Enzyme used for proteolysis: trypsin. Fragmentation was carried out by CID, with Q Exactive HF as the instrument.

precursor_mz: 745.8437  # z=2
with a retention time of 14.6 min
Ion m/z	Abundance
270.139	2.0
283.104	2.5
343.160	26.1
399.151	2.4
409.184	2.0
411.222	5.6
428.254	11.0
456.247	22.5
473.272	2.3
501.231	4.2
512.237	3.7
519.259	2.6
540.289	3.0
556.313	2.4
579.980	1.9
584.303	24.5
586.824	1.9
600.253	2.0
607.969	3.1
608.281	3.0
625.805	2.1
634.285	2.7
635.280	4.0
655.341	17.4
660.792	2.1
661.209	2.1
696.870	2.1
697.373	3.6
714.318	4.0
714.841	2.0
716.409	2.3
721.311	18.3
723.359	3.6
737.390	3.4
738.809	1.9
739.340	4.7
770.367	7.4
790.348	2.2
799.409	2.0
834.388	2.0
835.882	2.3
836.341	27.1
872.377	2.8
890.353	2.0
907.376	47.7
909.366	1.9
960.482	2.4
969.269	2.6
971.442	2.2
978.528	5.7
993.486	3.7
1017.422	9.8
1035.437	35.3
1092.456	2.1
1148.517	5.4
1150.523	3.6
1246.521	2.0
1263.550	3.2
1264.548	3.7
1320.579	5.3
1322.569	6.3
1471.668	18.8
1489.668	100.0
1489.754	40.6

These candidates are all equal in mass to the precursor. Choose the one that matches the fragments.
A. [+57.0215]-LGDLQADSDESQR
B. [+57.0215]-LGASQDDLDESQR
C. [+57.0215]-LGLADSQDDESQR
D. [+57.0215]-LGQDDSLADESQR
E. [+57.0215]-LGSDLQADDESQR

Choose A, [+57.0215]-LGDLQADSDESQR.

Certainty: fairly high
What each peak is:
* 343.160 = b3
* 428.254 = a4
* 456.247 = b4
* 519.259 = y4
* 556.313 = a5
* 584.303 = b5
* 634.285 = y5
* 655.341 = b6
* 660.792 = y12++
* 721.311 = y6
* 770.367 = b7
* 836.341 = y7
* 890.353 = y8-NH3
* 907.376 = y8
* 1017.422 = y9-H2O
* 1035.437 = y9
* 1148.517 = y10
* 1246.521 = y11-NH3
* 1263.550 = y11
* 1264.548 = y11 13C
* 1320.579 = y12